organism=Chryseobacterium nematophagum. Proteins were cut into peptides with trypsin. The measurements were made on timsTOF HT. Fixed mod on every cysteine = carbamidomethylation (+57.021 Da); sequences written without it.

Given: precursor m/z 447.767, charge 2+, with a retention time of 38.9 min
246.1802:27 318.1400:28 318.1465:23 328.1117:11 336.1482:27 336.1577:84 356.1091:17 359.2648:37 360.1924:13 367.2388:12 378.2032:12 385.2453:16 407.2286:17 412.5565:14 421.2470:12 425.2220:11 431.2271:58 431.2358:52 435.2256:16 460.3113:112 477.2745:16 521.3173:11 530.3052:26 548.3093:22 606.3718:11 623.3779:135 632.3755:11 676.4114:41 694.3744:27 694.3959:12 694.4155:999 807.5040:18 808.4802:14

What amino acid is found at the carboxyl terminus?
K (lysine).

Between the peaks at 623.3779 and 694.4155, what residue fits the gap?
The step is 71.0376; alanine (A) has residue mass 71.0371 and matches it.

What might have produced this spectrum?
SIAYTLVK, probability 0.99

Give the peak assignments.
- y6, 694.42
- y5, 623.38
- y4, 460.31
- internal AYT, 336.16
- y6-H2O, 676.41
- y3, 359.26
- y2, 246.18
- internal AYT-H2O, 318.15
- y7, 807.50
- a4, 407.23
- internal YTLV, 477.27
- b4, 435.23
- internal YTL-H2O, 360.19
- internal YTL, 378.20

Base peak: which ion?
m/z 694.4155, ion y6, the last 6 residues (AYTLVK), charge 1+.

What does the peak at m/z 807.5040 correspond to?
Ion y7 is the peak at m/z 807.5040: the last 7 residues (IAYTLVK), charge 1+.